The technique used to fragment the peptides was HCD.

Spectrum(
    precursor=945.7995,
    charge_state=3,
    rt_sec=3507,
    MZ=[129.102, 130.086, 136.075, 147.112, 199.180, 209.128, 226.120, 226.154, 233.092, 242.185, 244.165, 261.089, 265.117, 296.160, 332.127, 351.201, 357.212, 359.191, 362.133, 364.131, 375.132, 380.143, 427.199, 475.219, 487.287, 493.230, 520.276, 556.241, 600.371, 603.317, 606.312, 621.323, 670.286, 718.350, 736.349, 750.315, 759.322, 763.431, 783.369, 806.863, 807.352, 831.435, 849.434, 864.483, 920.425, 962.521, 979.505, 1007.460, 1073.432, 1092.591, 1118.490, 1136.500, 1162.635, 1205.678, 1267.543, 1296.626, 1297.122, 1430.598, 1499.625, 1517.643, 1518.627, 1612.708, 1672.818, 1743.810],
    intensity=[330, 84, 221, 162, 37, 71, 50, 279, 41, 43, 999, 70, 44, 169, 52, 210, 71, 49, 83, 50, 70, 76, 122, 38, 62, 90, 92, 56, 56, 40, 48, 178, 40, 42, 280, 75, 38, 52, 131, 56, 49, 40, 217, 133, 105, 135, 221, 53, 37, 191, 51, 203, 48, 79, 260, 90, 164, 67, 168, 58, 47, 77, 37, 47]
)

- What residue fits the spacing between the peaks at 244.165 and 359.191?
  The observed gap, 115.026, agrees with the residue mass of aspartate (D), 115.027.

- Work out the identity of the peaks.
  147.112 -> y1 +K; 244.165 -> y2 +P; 359.191 -> y3 +D; 487.287 -> y4 +K; 600.371 -> y5 +I; 763.431 -> y6 +Y; 864.483 -> y7 +T; 979.505 -> y8 +D; 1092.591 -> y9 +I; 1205.678 -> y10 +L; 296.160 -> b3 +(pyro)-QIA; 427.199 -> b4 +M; 556.241 -> b5 +E; 670.286 -> b6 +N; 783.369 -> b7 +I; 920.425 -> b8 +H; 1007.460 -> b9 +S; 1136.500 -> b10 +E; 1267.543 -> b11 +M; 1430.598 -> b12 +Y; 1517.643 -> b13 +S; 759.322 -> b13^2; 1743.810 -> b15 +LL; 1296.626 -> b22^2; 129.102 -> y1-18; 130.086 -> y1-17; 226.154 -> y2-18; 1297.122 -> y22-18^2; 1118.490 -> b10-18; 1499.625 -> b13-18; 750.315 -> b13-18^2; 1612.708 -> b14-18; 806.863 -> b14-18^2; 807.352 -> b14-17^2; 242.185 -> int(IK); 261.089 -> int(ME); 265.117 -> int(TY); 332.127 -> int(AME); 357.212 -> int(IKD); 362.133 -> int(DTY-18); 375.132 -> int(MEN); 380.143 -> int(DTY); 493.230 -> int(IDTY); 520.276 -> int(YIKD); 136.075 -> Y immonium

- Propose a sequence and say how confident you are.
  #1 (pyro)-QIAMENIHSEMYSLLIDTYIKDPK - 0.99

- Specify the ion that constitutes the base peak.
  The peak at m/z 244.165 is y2: the last 2 residues (PK), charge 1+.

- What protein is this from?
  Ribonucleoside-diphosphate reductase subunit M2 (RRM2, P31350), residues 165 to 188.

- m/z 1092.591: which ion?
  m/z 1092.591, ion y9, the last 9 residues (IDTYIKDPK), charge 1+.

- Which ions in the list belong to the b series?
  b3, b4, b5, b6, b7, b8, b9, b10, b11, b12, b13, b15 and b22.